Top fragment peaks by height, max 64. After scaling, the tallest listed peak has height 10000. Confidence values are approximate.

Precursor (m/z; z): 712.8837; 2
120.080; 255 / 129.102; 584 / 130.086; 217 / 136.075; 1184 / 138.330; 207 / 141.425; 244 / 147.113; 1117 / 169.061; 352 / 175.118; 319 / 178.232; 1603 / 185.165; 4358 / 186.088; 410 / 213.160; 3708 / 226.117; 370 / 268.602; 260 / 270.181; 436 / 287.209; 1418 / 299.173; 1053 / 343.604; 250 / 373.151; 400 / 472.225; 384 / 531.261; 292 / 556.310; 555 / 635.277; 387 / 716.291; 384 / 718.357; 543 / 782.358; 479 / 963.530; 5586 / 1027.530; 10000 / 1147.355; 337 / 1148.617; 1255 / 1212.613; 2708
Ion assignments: imm(F) = 120.080 | y1-H2O = 129.102 | y1-NH3 = 130.086 | imm(Y) = 136.075 | y1 = 147.113 | a2 = 185.165 | internal-GQ = 186.088 | b2 = 213.160 | internal-QP = 226.117 | b3 = 270.181 | internal-LGQ = 299.173 | internal-PQM(ox) = 373.151 | internal-PQM(ox)V = 472.225 | y4 = 556.310 | internal-PQM(ox)VYF = 782.358 | y8-CH4SO = 963.530 | y8 = 1027.530 | y10-CH4SO = 1148.617 | y10 = 1212.613
Putative peptide: VLGQPQM(ox)VYFVK
Confidence: 0.90
Runners-up: -
Chemical formula: C67H105N15O17S
Calculated monoisotopic mass: 1423.7534 Da
Precursor error: -0.4 ppm

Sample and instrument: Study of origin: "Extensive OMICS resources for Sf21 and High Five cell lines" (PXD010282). Species in the dataset: Spodoptera frugiperda and Trichoplusia ni. The sample: strain: High Five; material: cells; extract: tryptic peptides, high pH reversed-phase prefractionated; method: MaxQuant Andromeda peak list, HCD FTMS. Protein cleavage by trypsin. Where isotope peaks gave a fragment's charge, it was converted to its singly charged m/z.